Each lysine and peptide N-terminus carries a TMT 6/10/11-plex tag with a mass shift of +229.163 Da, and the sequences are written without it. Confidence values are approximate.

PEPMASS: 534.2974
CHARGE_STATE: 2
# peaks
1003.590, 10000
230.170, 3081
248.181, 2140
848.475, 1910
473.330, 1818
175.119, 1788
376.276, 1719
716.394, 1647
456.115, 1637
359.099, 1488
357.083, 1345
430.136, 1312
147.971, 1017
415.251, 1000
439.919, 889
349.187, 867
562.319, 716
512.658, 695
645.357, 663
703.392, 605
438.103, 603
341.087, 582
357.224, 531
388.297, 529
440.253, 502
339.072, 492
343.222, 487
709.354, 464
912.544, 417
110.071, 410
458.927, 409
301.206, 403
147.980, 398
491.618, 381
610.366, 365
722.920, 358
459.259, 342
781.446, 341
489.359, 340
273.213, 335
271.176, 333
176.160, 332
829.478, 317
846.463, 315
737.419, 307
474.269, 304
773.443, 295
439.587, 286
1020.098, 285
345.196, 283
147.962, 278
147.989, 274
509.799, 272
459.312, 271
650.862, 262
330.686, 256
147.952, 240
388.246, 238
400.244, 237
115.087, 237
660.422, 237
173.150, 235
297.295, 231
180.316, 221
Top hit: ANFM(ox)AIR [0.90]
Calculated monoisotopic mass: 1066.5796 Da; Mass error: +0.6 ppm; Share of listed intensity explained: 22%; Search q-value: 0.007; Protein match: Golgi SNAP receptor complex member 1 (GOSR1, A0A8C0MKX2); Residues whose order the peaks leave open: A5-I6
Marked peaks:
intact tag: 230.17
y1: 175.12
b5-CH4SO: 716.39
b2: 415.25
b3: 562.32
b4-CH4SO: 645.36
y6-CH4SO: 703.39
b4: 709.35
b1: 301.21
a1: 273.21
y2-NH3: 271.18
b6-CH4SO: 829.48

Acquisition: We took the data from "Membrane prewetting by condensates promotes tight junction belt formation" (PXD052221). Organism of origin: Canis lupus familiaris. Experimental condition: strain: MDCK-II. The protein sample was treated with trypsin for digestion. Measurements were performed with Orbitrap Fusion Lumos as the instrument.